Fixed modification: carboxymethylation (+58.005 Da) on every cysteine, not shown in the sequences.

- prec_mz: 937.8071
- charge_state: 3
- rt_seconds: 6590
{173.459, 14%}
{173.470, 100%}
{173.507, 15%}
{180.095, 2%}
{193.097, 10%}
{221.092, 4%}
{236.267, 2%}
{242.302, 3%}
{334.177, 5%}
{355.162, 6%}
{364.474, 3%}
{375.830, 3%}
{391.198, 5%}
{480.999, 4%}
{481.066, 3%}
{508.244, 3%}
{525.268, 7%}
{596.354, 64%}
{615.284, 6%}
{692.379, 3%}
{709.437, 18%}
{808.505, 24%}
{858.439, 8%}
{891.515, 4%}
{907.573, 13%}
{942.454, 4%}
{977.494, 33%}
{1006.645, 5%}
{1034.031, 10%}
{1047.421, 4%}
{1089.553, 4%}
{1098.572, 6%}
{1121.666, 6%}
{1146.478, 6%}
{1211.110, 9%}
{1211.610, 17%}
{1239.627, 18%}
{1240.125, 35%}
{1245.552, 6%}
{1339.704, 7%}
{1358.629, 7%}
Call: GYLGPEQLPDCLKGCDVVVIPAGVPR (confidence 0.90)
Precursor error: +0.4 ppm
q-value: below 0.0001
Explained peaks: y6 = 596.354, y23²⁺ 13C = 1240.125, y18²⁺ = 977.494, y8 = 808.505, y23²⁺ = 1239.627, y7 = 709.437, y22²⁺ 13C = 1211.610, y9 = 907.573, y19²⁺ = 1034.031, a2 = 193.097, y22²⁺ = 1211.110, b8 = 858.439, y13 = 1339.704, y11 = 1121.666, internal-PDCLK = 615.284, internal-PEQ = 355.162, y10 = 1006.645, b3 = 334.177, b4 = 391.198, y20-NH3²⁺ = 1089.553, b2 = 221.092

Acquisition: Source organism: Sus scrofa. Sample conditions: material: vocal fold; treatment: native (not decellularized). Digested with trypsin. Which instrument? Orbitrap Fusion.